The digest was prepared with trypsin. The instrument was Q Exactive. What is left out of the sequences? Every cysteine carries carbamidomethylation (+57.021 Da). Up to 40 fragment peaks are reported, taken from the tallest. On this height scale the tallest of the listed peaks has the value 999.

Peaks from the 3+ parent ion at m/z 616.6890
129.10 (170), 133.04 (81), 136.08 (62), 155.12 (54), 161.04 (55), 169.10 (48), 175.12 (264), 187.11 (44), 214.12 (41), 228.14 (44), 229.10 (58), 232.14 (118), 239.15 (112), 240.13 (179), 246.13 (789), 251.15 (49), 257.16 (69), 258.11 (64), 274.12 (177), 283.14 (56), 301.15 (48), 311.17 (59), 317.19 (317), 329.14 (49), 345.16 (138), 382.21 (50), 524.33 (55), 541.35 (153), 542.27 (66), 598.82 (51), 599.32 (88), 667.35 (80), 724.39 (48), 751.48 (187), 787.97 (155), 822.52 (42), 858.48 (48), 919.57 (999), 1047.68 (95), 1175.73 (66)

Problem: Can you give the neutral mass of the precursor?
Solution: Neutral mass = 3 × (m/z − 1.00728) = 1847.045 Da.

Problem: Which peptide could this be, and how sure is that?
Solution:
#1 CIAAASVQKPAPLPAVVR: 99%

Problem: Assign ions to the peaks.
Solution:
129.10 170 ?
133.04 81 a1
136.08 62 ?
155.12 54 ?
161.04 55 ?
169.10 48 int PA
175.12 264 y1
187.11 44 int SV
214.12 41 int AAA
228.14 44 int VQ
229.10 58 ?
232.14 118 ?
239.15 112 ?
240.13 179 ?
246.13 789 a2
251.15 49 ?
257.16 69 y2-NH3
258.11 64 ?
274.12 177 b2
283.14 56 ?
301.15 48 int AAAS
311.17 59 ?
317.19 317 ?
329.14 49 ?
345.16 138 b3
382.21 50 ?
524.33 55 y10++
541.35 153 y5
542.27 66 ?
598.82 51 ?
599.32 88 ?
667.35 80 ?
724.39 48 ?
751.48 187 y7
787.97 155 y16++
822.52 42 y8
858.48 48 ?
919.57 999 y9
1047.68 95 y10
1175.73 66 y11

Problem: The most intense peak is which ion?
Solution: At m/z 919.57: y9, corresponding to the last 9 residues (PAPLPAVVR), charge 1+.

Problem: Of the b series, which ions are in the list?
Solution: b2 and b3.